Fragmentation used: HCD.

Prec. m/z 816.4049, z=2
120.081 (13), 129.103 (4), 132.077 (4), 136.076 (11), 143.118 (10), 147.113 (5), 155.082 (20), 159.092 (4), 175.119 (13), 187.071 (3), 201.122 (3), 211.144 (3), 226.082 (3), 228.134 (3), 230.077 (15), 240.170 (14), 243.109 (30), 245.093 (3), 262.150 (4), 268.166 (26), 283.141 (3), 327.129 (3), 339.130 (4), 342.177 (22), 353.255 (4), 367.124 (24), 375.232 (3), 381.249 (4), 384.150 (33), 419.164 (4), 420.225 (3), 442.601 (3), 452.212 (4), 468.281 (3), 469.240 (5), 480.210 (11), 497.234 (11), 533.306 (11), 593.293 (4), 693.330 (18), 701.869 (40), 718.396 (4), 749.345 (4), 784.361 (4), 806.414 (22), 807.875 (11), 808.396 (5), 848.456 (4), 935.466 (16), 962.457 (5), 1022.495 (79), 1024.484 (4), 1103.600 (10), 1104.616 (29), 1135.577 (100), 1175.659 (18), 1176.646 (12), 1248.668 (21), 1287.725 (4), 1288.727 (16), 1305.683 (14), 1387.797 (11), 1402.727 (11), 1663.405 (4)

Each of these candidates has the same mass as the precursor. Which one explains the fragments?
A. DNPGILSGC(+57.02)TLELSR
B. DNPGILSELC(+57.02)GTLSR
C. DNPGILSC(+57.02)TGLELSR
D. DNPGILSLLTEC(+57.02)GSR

DNPGILSELC(+57.02)GTLSR, listed as B. Ion types: b and y; matched: 15 for A, 17 for B, 14 for C and 13 for D.

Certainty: firm, 99%
Ion assignments: y1 175.119 | y2 262.150 | y3 375.232 | y5 533.306 | y6 693.330 | y7 806.414 | y8 935.466 | y9 1022.495 | y10 1135.577 | y11 1248.668 | y12 1305.683 | y13 1402.727 | y13 2+ 701.869 | b2 230.077 | b3 327.129 | b4 384.150 | b5 497.234 | b4-NH3 367.124 | b5-NH3 480.210 | b6-NH3 593.293 | a5 469.240 | int. PG 155.082 | int. LS 201.122 | int. PGI 268.166 | int. PGIL 381.249 | int. PGILS 468.281